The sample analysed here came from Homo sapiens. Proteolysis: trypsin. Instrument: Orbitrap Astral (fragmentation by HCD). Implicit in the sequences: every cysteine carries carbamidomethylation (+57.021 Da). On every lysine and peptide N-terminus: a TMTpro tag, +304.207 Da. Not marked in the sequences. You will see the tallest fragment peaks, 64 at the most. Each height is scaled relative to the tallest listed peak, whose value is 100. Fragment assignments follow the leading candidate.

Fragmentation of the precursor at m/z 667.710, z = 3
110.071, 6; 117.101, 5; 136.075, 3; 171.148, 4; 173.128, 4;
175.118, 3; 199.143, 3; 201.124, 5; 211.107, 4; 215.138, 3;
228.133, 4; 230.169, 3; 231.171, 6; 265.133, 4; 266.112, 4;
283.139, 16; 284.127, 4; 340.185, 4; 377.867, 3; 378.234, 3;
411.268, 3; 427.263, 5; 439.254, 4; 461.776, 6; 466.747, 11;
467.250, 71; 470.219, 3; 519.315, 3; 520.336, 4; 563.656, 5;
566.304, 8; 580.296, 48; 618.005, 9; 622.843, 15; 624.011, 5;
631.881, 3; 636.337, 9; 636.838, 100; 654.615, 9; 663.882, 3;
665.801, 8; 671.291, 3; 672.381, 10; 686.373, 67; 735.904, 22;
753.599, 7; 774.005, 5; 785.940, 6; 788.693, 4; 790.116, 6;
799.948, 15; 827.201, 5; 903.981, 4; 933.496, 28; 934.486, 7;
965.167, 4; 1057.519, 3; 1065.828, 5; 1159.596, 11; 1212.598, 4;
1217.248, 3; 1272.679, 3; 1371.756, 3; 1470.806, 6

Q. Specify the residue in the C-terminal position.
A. Residue: leucine or isoleucine (L/I).

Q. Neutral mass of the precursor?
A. 2000.108 Da, which is the difference m/z − 1.00728 multiplied by 3.

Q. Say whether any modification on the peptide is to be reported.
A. None.

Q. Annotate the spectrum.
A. 171.148 internal VV-CO, 173.128 internal TV-CO, 199.143 internal VV, 201.124 internal TV, 228.133 internal VQ, 231.171 y2, 340.185 internal PEI, 439.254 internal PEIV, 467.250 b5++, 580.296 b7++, 636.838 b8++, 686.373 b9++, 735.904 b10++, 799.948 b11++, 933.496 b5, 1159.596 b7, 1272.679 b8, 1371.756 b9, 1470.806 b10

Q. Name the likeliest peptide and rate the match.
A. {"RDIEDPEIVVQATVL": 0.99}

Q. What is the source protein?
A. Pyridoxal kinase (PDXK, O00764), residues 298 to 312.

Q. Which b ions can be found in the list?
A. b5, b7, b8, b9, b10 and b11.

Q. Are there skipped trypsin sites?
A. 1 altogether: after R1.